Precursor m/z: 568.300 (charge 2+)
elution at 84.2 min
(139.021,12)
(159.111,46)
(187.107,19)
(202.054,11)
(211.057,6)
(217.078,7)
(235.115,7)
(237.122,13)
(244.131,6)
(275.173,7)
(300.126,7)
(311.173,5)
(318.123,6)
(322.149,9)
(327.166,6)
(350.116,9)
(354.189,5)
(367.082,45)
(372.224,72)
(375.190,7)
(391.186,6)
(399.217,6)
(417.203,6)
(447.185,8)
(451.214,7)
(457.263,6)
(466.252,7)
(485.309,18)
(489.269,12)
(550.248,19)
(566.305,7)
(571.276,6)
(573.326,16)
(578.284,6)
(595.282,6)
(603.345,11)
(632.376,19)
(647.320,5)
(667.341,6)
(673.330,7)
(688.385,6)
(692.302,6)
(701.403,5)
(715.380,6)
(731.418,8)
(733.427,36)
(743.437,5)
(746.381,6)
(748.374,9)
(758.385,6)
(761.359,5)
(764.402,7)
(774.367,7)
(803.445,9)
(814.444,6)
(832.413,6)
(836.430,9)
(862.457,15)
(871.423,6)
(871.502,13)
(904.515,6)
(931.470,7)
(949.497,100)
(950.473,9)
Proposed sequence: SVSETFLPGAK
Probability correct: 90%
PTMs: none
Monoisotopic mass: 1134.5921 Da
Share of listed intensity explained: 44%
Cleavages seen: 7 of 10
Order taken from the database: S1-V2, G9-K11
Annotated peaks:
275.173  y3
372.224  y4
485.309  y5
632.376  y6
733.427  y7
862.457  y8
949.497  y9
187.107  b2
466.252  y9-H2O²⁺
746.381  b7-H2O
159.111  a2

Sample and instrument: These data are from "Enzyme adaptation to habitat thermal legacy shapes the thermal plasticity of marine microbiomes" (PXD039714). Recorded for this sample: organism: marine sediment microbial community; material: marine sediment proteome. Digestion of the proteins employed trypsin. Tandem mass spectra were obtained on TripleTOF 5600.